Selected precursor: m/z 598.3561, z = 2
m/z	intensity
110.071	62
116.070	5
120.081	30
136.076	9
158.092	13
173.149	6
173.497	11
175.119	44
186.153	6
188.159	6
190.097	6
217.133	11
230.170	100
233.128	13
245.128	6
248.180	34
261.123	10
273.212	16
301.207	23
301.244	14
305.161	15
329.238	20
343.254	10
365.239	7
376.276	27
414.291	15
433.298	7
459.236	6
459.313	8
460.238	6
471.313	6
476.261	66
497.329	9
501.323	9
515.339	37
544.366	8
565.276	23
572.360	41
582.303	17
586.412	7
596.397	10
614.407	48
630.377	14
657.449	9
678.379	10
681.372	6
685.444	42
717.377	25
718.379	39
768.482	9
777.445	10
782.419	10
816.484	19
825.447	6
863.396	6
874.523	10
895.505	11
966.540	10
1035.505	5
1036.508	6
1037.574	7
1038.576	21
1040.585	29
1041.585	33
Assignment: (+229.16)-ALTVPYFR
How sure: firm
Runners-up: none found
Modifications: a TMT 6/10/11-plex tag on the N-terminus | Elemental formula: C55[13C]4H91N12[15N]O13 | Calculated monoisotopic mass: 1194.6964 Da | Precursor error: +1.1 ppm | Cleavages seen: 6 of 7 | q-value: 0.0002 | Measured neutral mass: 1194.698 Da | Order not shown by the fragments: P5-Y6
Interpreted peaks: 175.119 -> y1, 582.303 -> y4, 681.372 -> y5, 782.419 -> y6, 895.505 -> y7, 301.207 -> b1, 414.291 -> b2, 515.339 -> b3, 614.407 -> b4, 874.523 -> b6, 158.092 -> y1-17, 305.161 -> y2-17, 565.276 -> y4-17, 497.329 -> b3-18, 596.397 -> b4-18, 273.212 -> a1, 586.412 -> a4, 120.081 -> imm(F), 136.076 -> imm(Y), 230.170 -> cleaved tag

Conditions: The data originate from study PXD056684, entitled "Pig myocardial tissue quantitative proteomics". The sample originates from Sus scrofa domesticus. Conditions of this sample: strain: Large White; material: myocardial tissue. The protein sample was treated with trypsin for digestion. Which instrument and fragmentation? Orbitrap Fusion and HCD.